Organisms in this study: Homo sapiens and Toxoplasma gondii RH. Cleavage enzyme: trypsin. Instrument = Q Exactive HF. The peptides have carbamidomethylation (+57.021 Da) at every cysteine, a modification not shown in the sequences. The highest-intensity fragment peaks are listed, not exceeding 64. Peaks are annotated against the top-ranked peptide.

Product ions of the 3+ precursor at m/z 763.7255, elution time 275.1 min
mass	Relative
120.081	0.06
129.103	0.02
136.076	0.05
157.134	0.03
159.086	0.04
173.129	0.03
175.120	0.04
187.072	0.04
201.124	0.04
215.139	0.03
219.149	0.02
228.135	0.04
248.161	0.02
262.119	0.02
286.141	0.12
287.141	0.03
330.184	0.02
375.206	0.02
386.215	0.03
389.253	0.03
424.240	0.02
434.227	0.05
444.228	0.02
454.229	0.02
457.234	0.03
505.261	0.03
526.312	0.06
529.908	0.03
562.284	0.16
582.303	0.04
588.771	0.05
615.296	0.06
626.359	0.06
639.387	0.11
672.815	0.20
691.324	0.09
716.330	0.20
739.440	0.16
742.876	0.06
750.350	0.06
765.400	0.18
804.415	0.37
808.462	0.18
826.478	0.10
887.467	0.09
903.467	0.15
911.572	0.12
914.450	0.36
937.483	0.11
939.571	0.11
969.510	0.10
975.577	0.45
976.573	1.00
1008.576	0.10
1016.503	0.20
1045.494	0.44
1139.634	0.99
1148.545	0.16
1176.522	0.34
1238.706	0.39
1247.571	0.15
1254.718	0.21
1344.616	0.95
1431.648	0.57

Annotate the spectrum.
immonium F 120.081, a2 157.134, y1 175.120, int(LNF) 375.206, y3 389.253, y4 526.312, y9 2+ 588.771, y5 639.387, y11 2+ 672.815, y12 2+ 716.330, y7 914.450, y8 1045.494, y9 1176.522, y10 1247.571, y11 1344.616, y12 1431.648

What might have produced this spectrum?
AILNFVTVSPAMMCDLHTLR
Probability: 0.99
Likely co-fragmented peptide: IRNELLSISLDEVLEGAGETK [z=3] - y2 248.161, y4 434.227, y5 505.261, y6 562.284, b5 626.359, y7 691.324, y8 804.415, b7 826.478